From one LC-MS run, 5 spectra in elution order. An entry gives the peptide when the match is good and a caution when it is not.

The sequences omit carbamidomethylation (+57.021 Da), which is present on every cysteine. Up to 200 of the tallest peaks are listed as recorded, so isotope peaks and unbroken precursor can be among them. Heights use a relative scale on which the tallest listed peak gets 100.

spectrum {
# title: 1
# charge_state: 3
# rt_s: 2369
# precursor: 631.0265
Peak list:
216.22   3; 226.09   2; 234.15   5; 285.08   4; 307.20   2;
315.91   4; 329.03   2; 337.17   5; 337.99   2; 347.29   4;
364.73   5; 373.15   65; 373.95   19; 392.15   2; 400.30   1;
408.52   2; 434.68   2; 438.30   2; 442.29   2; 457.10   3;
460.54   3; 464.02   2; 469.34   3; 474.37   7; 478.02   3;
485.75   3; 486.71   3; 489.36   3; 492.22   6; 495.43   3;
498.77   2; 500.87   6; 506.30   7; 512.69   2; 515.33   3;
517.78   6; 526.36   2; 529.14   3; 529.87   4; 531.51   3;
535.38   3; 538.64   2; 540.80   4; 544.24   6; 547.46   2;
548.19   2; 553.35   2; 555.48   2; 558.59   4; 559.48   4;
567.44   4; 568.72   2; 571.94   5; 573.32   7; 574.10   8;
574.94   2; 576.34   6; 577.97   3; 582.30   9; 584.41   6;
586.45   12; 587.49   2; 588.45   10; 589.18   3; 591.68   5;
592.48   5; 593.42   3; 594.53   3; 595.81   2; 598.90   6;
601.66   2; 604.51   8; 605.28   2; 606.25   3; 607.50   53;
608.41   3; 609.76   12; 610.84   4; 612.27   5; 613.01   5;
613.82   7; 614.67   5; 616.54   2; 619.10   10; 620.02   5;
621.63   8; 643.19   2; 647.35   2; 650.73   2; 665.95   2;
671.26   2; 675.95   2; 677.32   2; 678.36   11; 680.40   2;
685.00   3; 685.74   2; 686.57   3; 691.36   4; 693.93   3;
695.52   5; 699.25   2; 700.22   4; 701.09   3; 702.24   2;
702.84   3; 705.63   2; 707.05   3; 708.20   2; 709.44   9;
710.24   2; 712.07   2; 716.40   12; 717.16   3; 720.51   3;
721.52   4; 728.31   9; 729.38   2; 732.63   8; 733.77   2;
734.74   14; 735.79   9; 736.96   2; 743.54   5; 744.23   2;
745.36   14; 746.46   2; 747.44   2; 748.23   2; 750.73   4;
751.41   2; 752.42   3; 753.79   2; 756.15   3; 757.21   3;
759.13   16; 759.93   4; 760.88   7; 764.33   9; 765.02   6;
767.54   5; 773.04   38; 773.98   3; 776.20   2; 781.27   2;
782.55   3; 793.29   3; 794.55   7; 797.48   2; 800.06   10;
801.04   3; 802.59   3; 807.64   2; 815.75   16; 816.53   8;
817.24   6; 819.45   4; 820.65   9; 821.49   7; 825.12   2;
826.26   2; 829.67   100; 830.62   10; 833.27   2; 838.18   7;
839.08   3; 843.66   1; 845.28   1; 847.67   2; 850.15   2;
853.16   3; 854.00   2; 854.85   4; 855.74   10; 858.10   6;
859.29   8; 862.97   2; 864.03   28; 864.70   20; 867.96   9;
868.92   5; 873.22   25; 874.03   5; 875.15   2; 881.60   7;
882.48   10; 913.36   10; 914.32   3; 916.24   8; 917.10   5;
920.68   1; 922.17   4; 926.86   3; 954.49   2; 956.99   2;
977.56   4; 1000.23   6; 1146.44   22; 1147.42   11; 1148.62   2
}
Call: RFLGRDPKQDAFLLSK 95%
Explained intensity: 36%
Protein's organism: Homo sapiens
Annotation:
y(2) 234.15
y(6) 678.36
y(10) 1146.44
y(12)++ 709.44
y(15)++ 867.96
b(6) 745.36
b(6)++ 373.15
b(12)++ 716.40
b(13)++ 773.04
b(14)++ 829.67
b(15)++ 873.22
b(6)-NH3 728.31
b(14)-H2O++ 820.65
b(15)-H2O++ 864.03
b(10)++ or y(5) 607.50
b(13)-NH3++ or b(13)-H2O++ 764.33
b(6)-NH3 13C 729.38
b(6) 13C 746.46
y(10) 13C 1147.42

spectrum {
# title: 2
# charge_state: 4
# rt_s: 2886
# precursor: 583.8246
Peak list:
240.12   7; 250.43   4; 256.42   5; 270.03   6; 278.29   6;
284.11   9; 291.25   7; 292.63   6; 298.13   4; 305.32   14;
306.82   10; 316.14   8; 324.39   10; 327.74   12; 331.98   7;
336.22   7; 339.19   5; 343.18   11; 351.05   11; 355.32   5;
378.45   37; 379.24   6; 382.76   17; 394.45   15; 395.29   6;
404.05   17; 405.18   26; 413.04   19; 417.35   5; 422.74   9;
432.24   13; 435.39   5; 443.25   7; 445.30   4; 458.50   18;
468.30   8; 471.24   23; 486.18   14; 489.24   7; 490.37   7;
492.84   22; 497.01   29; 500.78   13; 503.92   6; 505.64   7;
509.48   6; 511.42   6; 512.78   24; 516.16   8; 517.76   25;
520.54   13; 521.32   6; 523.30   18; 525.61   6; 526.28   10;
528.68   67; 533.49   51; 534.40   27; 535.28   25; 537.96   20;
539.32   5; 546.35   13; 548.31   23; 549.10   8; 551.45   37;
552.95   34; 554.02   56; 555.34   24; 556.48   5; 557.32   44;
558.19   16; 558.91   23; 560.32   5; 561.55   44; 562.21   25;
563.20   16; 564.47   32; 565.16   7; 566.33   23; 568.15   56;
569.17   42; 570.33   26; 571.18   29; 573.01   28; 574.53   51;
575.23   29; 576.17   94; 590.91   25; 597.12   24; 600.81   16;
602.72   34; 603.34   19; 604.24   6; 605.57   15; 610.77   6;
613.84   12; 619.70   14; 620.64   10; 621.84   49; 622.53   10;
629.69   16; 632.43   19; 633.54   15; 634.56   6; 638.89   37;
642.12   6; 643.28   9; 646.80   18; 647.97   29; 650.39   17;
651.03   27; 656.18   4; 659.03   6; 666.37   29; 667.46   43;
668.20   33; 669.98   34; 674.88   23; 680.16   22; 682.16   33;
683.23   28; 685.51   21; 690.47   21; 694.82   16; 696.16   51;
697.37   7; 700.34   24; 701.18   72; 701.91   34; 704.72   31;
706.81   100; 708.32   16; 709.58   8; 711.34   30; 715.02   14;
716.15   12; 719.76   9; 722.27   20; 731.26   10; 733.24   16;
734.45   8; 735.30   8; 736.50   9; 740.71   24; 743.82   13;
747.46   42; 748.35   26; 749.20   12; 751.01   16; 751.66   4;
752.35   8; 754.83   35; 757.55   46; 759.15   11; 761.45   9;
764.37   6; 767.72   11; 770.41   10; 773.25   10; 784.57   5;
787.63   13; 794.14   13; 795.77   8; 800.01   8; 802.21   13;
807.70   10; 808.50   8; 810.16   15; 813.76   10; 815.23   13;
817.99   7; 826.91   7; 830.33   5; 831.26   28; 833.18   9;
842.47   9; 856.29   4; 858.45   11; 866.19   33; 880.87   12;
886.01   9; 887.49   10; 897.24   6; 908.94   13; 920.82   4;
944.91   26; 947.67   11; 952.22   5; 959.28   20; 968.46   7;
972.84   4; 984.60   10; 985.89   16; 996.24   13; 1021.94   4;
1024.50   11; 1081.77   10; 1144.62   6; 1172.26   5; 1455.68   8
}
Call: no peptide assigned

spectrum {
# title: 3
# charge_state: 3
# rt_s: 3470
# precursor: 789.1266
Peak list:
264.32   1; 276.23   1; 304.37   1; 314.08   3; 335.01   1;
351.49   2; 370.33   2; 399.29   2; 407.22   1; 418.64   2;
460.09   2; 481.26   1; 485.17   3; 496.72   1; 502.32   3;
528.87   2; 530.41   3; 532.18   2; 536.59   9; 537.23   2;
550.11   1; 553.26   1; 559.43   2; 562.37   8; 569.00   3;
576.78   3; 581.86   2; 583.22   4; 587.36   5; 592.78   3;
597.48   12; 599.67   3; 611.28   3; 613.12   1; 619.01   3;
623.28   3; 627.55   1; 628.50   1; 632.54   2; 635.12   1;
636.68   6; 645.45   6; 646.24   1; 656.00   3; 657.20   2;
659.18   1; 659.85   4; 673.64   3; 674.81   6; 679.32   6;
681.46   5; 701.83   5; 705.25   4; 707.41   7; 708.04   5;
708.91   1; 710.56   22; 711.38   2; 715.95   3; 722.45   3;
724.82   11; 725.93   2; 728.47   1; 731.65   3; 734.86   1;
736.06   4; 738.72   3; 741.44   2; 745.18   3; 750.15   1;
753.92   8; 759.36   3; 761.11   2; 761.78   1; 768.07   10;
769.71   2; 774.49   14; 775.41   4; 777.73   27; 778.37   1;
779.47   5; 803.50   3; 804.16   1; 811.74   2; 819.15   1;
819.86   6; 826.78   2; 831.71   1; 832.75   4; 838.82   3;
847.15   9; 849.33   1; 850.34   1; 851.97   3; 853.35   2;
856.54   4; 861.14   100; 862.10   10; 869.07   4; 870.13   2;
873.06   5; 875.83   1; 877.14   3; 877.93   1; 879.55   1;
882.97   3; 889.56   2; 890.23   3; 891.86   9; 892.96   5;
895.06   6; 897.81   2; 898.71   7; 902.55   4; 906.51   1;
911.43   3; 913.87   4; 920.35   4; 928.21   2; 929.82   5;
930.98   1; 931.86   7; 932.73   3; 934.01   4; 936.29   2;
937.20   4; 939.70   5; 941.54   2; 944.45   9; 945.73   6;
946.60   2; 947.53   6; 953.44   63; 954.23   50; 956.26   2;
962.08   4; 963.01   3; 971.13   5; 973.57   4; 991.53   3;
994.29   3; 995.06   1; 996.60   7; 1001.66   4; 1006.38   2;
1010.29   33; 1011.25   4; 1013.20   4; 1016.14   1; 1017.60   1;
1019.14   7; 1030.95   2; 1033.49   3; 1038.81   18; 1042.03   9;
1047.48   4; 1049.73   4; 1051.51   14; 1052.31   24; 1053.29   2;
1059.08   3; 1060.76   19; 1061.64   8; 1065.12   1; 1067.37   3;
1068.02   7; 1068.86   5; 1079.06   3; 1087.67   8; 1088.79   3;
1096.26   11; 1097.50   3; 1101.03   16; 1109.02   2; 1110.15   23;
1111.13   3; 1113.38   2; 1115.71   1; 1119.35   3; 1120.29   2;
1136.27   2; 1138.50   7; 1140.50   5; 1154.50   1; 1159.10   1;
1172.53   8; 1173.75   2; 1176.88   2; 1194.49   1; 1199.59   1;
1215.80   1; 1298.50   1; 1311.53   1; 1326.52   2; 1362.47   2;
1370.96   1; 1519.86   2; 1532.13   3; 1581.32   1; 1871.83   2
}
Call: TIVIRPPFLRPEVSDGQITVK 90%
Explained intensity: 35%
Protein's organism: Homo sapiens
Annotation:
y(6) 645.45
y(11) 1172.53
y(16)++ 891.86
b(7) 777.73
b(10)++ 597.48
b(12)++ 710.56
b(14)++ 803.50
b(15)++ 861.14
b(17)++ 953.44
b(18)++ 1010.29
b(19)++ 1060.76
b(20)++ 1110.15
b(17)-H2O++ 944.45
b(19)-H2O++ 1051.51
b(20)-H2O++ 1101.03

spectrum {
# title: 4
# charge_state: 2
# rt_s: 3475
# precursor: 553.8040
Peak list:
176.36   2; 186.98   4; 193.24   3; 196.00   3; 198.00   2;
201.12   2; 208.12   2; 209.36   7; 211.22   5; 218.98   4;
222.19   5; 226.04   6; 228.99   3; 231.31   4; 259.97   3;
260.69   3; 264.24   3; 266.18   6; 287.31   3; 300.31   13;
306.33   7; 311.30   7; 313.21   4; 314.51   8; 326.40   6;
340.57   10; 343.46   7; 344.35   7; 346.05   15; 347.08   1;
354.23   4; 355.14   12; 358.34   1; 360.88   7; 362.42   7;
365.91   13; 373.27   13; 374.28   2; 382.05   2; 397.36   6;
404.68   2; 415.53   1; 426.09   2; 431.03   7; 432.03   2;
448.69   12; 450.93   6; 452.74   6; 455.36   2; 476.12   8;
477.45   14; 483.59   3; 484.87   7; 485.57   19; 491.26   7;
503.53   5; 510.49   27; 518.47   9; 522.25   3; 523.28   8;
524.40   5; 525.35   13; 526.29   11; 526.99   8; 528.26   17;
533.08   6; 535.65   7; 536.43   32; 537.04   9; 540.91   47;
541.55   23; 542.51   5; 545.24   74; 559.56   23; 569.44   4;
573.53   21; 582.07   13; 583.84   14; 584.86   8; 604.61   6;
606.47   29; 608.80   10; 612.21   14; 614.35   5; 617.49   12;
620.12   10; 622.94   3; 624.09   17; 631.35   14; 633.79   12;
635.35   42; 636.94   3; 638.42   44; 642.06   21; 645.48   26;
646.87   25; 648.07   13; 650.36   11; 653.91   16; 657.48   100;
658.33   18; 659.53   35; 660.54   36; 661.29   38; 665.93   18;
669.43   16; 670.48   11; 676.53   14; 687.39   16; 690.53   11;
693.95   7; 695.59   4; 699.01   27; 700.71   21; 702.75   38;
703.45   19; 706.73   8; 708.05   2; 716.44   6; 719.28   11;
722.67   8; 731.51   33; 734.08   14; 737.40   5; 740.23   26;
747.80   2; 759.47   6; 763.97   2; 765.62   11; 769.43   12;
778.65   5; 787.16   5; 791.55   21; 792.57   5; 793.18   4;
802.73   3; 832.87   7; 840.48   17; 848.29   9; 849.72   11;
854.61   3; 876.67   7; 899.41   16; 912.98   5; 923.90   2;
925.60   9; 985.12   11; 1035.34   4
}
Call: not identified

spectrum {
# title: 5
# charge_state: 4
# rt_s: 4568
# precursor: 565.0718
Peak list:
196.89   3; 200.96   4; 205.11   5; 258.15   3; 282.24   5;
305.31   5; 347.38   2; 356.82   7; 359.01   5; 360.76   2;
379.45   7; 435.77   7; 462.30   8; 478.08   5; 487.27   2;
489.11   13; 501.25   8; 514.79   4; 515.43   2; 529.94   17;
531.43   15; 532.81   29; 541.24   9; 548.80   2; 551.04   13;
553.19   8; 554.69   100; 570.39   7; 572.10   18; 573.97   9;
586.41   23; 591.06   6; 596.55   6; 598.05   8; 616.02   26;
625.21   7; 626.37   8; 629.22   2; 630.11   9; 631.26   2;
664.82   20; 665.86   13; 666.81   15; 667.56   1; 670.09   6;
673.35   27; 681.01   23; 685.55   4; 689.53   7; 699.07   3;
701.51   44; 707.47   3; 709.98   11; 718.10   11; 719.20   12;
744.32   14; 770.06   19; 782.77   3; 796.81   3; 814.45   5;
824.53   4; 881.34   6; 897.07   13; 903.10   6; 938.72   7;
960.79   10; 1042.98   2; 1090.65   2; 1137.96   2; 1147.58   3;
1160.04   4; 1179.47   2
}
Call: no peptide assigned

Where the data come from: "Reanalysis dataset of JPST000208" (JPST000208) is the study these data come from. Sample from Homo sapiens. Sample details: material: cultured cells; health: colorectal cancer; mixed cell lines: SW480 (non-metastatic) and SW620 (metastatic). Enzyme: trypsin. The experiment used LTQ Orbitrap Velos as its mass spectrometer. Expect fragment mass errors of up to 0.5 m/z.